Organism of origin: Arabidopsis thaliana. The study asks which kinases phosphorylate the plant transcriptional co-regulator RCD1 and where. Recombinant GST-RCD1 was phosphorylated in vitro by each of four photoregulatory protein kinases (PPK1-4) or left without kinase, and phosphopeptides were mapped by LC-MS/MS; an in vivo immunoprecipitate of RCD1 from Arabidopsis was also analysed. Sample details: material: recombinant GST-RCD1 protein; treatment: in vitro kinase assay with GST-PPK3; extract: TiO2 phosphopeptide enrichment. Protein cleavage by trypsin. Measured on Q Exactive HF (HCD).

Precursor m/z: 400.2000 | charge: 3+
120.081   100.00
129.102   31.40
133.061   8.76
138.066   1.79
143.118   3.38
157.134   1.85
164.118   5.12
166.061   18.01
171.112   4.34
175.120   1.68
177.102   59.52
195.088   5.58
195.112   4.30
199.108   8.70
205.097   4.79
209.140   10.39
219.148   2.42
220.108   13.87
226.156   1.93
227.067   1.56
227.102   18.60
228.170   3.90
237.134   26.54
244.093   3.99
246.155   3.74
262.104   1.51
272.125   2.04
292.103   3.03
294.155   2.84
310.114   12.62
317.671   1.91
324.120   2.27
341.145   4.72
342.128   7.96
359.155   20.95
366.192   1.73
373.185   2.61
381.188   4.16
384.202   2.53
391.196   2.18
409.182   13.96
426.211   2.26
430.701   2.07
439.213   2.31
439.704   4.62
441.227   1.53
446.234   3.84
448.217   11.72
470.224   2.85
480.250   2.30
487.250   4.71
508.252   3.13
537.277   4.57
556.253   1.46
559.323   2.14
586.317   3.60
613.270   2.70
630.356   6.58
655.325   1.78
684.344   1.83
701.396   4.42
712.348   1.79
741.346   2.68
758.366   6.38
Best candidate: GFVHGDVKPEN (secure, 99%)
Formula: C53H79N15O17; Mass error: +0.3 ppm; Bonds covered: 8 of 10; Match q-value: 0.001; Observed mass: 1197.578 Da; Stretches of unproven order: G1-F2, G5-D6
Assignments:
133.06,y1
262.10,y2
359.16,y3
487.25,y4
586.32,y5
758.37,y7
448.22,y8^2+
205.10,b2
441.23,b4
613.27,b6
712.35,b7
244.09,y2-H2O
341.15,y3-H2O
342.13,y3-NH3
470.22,y4-NH3
741.35,y7-NH3
439.21,y8-H2O^2+
439.70,y8-NH3^2+
177.10,a2
684.34,a7
195.09,int. HG
199.11,int. PE-CO
209.14,int. VH-CO
226.16,int. KP
227.10,int. PE
228.17,int. VK
237.13,int. VH
272.13,int. GDV
294.16,int. VHG
310.11,int. HGD
384.20,int. FVH
409.18,int. VHGD
120.08,immonium F